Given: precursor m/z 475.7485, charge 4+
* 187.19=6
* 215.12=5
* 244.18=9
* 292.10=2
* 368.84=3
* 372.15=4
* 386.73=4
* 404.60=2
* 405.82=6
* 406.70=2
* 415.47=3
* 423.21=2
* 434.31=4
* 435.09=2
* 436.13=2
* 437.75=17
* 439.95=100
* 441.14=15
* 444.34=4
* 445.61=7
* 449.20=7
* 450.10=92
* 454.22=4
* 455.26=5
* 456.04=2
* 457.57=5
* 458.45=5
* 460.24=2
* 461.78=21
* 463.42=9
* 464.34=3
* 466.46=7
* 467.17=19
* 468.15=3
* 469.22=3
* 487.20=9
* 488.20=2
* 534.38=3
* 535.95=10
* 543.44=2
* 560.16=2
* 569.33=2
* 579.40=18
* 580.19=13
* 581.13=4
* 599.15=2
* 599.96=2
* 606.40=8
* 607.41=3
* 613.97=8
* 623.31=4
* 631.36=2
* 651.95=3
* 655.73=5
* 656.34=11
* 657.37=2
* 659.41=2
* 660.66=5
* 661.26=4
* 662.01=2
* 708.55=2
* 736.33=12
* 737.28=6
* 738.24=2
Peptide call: [+57.0215]-HQGSLYSLFPDHSVKK
Match confidence: more likely than not
Competing matches: H[+57.0215]QGSLYSLFPDHSVKK (less likely)
Neutral mass: 1898.965 Da
Matched peaks (first sequence):
- 450.10: b4-NH3
- 463.42: b8-H2O^2
- 467.17: b4
- 468.15: b4 isotope
- 535.95: y9^2
- 579.40: y10^2

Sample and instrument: Conditions of this sample: material: liver. Digestion enzyme: trypsin. Fragmentation by CID. Expect fragment mass errors of up to 0.5 m/z.